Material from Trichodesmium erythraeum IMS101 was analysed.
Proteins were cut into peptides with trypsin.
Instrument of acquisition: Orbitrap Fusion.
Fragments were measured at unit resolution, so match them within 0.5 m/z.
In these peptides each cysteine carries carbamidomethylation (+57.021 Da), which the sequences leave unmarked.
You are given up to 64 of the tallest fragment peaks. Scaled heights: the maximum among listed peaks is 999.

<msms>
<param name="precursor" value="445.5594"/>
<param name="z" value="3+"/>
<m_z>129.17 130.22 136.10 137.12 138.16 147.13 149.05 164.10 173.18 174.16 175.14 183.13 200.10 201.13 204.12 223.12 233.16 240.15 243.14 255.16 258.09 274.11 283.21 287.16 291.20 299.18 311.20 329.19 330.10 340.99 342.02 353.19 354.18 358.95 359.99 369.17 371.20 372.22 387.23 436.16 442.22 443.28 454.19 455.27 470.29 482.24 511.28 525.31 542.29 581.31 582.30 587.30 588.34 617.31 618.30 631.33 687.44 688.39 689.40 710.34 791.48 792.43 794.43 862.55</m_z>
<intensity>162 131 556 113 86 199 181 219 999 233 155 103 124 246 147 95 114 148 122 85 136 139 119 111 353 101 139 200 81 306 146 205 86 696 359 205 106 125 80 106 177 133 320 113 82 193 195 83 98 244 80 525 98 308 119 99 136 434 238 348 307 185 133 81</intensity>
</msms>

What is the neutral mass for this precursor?
The calculation (m/z − 1.00728) × 3 returns 1333.656 Da.

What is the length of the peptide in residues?
The peptide is 11 residues long.

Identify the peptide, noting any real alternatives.
#1 EKEIAFYYSGK (99%)

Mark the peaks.
136.10 is imm Y; 147.13 is y1+; 204.12 is y2+; 240.15 is b2-H2O+; 258.09 is b2+; 274.11 is y3-NH3+; 291.20 is y3+; 369.17 is b3-H2O+; 387.23 is b3+; 454.19 is y4+; 455.27 is y4+ isotope; 482.24 is b4-H2O+; 617.31 is y5+; 618.30 is y5+ isotope

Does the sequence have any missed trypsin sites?
missed=1; after K2.

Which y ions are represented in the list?
y1, y2, y3, y4 and y5.

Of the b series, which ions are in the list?
b2 and b3.